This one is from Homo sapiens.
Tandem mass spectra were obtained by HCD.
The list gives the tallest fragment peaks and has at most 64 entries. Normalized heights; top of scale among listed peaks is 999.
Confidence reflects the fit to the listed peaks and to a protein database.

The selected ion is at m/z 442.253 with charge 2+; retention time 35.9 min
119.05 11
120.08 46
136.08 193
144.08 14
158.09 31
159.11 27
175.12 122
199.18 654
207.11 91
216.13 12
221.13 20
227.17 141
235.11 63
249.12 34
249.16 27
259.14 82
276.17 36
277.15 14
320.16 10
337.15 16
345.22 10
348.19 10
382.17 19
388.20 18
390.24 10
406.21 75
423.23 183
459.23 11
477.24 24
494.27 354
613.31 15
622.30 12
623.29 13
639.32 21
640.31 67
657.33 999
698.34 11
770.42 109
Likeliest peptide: LLYAFTR - 0.99
Modifications: none; Elemental formula: C43H66N10O10; Calculated mass: 882.4963 Da; Matched intensity: 95%; Bond coverage: 6 of 6
Matched peaks:
657.33,y5
199.18,a2
494.27,y4
136.08,Imm-Y
423.23,y3
227.17,b2
175.12,y1
770.42,y6
207.11,YA-CO internal
259.14,y2-NH3
406.21,y3-NH3
640.31,y5-NH3
235.11,YA internal
120.08,Imm-F
276.17,y2
249.12,FT internal
158.09,y1-NH3
249.16,LY-CO internal
477.24,y4-NH3
639.32,y5-H2O
221.13,FT-CO internal
382.17,YAF internal
277.15,LY internal
320.16,AFT internal
390.24,b3
348.19,LYA internal